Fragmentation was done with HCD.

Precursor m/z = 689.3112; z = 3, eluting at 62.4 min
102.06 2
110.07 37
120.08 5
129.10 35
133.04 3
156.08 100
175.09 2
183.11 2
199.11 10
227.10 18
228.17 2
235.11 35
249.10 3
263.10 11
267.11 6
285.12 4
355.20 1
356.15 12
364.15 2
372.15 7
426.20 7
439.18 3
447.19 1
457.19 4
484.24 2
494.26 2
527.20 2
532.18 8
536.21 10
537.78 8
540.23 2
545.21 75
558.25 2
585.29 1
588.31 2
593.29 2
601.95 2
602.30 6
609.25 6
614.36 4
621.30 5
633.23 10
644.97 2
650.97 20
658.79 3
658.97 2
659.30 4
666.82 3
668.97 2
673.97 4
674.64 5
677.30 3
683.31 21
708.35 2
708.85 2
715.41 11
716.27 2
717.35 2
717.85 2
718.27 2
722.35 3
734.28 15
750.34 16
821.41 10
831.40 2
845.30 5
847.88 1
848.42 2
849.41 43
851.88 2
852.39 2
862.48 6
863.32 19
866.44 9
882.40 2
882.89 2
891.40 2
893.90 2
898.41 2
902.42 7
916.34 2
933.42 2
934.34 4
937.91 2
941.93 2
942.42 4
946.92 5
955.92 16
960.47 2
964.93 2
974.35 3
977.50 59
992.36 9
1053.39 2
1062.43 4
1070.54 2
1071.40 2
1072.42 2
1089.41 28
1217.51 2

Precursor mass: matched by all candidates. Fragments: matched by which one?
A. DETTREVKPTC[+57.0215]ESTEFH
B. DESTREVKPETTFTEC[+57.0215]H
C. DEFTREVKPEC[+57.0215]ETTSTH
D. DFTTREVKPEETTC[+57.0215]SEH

Answer: D, DFTTREVKPEETTC[+57.0215]SEH. How many b and y ions does each candidate match? 5 for A, 2 for B, 2 for C and 28 for D.

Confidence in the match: high
Interpreted peaks: immonium E 102.06, immonium H 110.07, immonium F 120.08, immonium C(cam) 133.04, y1 156.08, internal-PE-CO 199.11, internal-PE 227.10, internal-VK 228.17, a2 235.11, b2 263.10, y2-H2O 267.11, y2 285.12, internal-KPE 355.20, internal-PEE 356.15, b3 364.15, y3 372.15, b4-H2O 447.19, internal-PEET 457.19, internal-KPEE 484.24, y4 532.18, y9-H2O^2 536.21, b9^2 537.78, y9^2 545.21, b10-H2O^2 593.29, y15^3 601.95, b10^2 602.30, y10^2 609.25, b5 621.30, y5 633.23, y16^3 650.97, y11^2 658.79, y11^2 iso1 659.30, b11^2 666.82, prec-H2O^3 683.31, b12-H2O^2 708.35, b12-H2O^2 iso1 708.85, y6-H2O 716.27, b12^2 717.35, b12^2 iso1 717.85, internal-PEETTC[+57.0215] 718.27, a6 722.35, y6 734.28, b6 750.34, a7 821.41, b7-H2O 831.40, y7-H2O 845.30, b14^2 847.88, b7 849.41, y14^2 851.88, y14^2 iso1 852.39, y7 863.32, b15-H2O^2 882.40, b15-NH3^2 882.89, b15^2 891.40, y15-NH3^2 893.90, y15^2 902.42, b16-H2O^2 946.92, b16^2 955.92, b8-NH3 960.47, y8-H2O 974.35, b8 977.50, y8 992.36, y9-H2O 1071.40, y9 1089.41, y10 1217.51